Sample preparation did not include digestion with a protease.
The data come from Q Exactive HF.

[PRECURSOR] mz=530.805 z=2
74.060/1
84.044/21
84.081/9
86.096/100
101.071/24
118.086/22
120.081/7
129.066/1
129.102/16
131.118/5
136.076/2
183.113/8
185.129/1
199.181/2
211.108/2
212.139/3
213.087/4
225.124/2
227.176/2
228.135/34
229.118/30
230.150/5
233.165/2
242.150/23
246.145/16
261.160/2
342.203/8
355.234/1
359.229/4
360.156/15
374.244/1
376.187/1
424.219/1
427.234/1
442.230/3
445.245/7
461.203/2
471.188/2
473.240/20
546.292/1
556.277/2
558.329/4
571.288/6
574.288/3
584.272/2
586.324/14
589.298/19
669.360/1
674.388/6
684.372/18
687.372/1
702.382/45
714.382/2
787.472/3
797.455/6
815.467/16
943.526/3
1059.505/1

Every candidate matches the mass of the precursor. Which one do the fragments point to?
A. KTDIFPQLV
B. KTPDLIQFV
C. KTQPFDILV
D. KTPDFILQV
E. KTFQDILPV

D = KTPDFILQV. The b and y ions that match come to 5 for A, 4 for B, 4 for C, 9 for D and 3 for E.

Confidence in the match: firm, 99%
Annotation:
  74.060 imm(T)
  84.044 imm(Q-NH3)
  84.081 imm(K-NH3)
  86.096 imm(L/I)
  101.071 imm(Q)
  118.086 y1
  120.081 imm(F)
  199.181 IL-CO internal
  212.139 b2-H2O
  213.087 PD internal
  227.176 IL internal
  228.135 y2-H2O
  229.118 y2-NH3
  230.150 b2
  233.165 FI-CO internal
  242.150 LQ internal
  246.145 y2
  261.160 FI internal
  342.203 y3-NH3
  355.234 ILQ internal
  359.229 y3
  360.156 PDF internal
  374.244 FIL internal
  376.187 DFI internal
  424.219 b4-H2O
  442.230 b4
  461.203 TPDF internal
  473.240 PDFI internal
  571.288 b5-H2O
  586.324 PDFIL internal
  589.298 b5
  674.388 a6
  684.372 b6-H2O
  702.382 b6
  714.382 PDFILQ internal
  787.472 a7
  797.455 b7-H2O
  815.467 b7
  943.526 b8